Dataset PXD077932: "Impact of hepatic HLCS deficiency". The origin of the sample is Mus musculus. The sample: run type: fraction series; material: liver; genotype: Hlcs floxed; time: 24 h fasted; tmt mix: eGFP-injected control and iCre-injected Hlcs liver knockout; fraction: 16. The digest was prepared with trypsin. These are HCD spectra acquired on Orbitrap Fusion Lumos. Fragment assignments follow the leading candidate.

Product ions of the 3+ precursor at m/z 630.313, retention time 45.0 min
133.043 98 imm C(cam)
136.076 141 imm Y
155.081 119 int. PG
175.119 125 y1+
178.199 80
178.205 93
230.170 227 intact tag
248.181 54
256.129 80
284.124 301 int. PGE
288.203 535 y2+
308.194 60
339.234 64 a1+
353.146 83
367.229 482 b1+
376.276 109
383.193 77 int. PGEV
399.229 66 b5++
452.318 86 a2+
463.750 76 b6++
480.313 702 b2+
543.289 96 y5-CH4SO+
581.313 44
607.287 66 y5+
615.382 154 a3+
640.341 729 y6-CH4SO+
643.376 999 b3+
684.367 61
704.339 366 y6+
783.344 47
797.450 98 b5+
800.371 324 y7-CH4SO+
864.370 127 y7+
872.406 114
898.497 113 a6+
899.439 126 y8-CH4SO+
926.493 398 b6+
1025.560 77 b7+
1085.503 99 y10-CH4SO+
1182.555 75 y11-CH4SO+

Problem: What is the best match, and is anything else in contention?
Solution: (tmt)-HLYPGEVC(cam)PGM(ox)DIR
Probability correct: 0.90
Other possibilities: (tmt)-HLYPGEVC(cam)P(ox)GMDIR - 0.05
The peaks do not settle the modification site.